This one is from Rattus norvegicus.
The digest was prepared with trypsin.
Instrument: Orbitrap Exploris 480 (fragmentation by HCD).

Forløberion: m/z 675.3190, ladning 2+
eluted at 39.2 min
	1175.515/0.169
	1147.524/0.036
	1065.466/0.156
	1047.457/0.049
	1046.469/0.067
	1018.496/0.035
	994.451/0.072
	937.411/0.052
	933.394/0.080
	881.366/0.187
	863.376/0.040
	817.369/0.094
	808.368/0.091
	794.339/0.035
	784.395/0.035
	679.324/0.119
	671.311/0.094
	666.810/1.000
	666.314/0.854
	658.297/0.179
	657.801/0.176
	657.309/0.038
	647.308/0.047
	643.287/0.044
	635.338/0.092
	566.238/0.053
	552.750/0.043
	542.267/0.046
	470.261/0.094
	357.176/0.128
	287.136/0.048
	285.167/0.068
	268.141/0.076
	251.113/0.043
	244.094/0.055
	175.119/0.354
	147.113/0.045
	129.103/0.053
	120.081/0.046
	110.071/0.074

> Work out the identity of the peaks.
175.119: y1
268.141: b2-NH3
285.167: b2
287.136: y2-NH3
542.267: b4
566.238: y4
666.314: precursor-H2O²⁺
666.810: precursor-NH3²⁺
671.311: b5
679.324: y5
784.395: b6
808.368: y6
933.394: b7
937.411: y7
1046.469: b8
1047.457: y8-H2O
1065.466: y8
1147.524: a9
1175.515: b9

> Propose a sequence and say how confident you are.
QRQEELC[Methylthio]LER 0.99

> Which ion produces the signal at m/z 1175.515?
What appears at m/z 1175.515 is b9, namely the first 9 residues (QRQEELCLE), charge 1+.